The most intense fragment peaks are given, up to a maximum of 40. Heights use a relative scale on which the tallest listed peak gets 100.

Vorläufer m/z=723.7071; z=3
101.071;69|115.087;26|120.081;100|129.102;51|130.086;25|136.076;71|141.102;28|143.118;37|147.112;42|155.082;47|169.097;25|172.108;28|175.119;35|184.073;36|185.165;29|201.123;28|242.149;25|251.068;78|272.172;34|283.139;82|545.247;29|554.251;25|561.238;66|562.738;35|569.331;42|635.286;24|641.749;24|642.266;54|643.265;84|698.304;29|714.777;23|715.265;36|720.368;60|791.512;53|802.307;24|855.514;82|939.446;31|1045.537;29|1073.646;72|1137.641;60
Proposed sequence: VM(ox)AENGDSVLPGQPLM(ox)IIRP
Confidence: 0.60
Neutral mass: 2168.099 Da
Interpreted peaks: Q immonium = 101.071, y2 = 272.172, b5 = 561.238, y10²⁺ = 569.331, b7-H2O = 715.265, y7-CH4SO = 791.512, b8-H2O = 802.307, y7 = 855.514, y10-CH4SO = 1073.646, y10 = 1137.641

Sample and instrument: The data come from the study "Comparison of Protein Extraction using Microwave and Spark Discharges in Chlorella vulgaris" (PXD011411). Species: Chlorella vulgaris. The study compares protein extraction from the green alga Chlorella vulgaris by classical microwave treatment and by a self-developed spark discharge (plasma), and looks at protein modifications to judge which method is gentler. Proteins were recovered from the supernatant and the pellet, processed either directly after treatment or after 2 h incubation on ice. The sample: material: whole cells; treatment: spark discharge; extract: pellet; time: directly processed. Cleaved with trypsin. The instrument in this experiment was Q Exactive; ions were fragmented by HCD.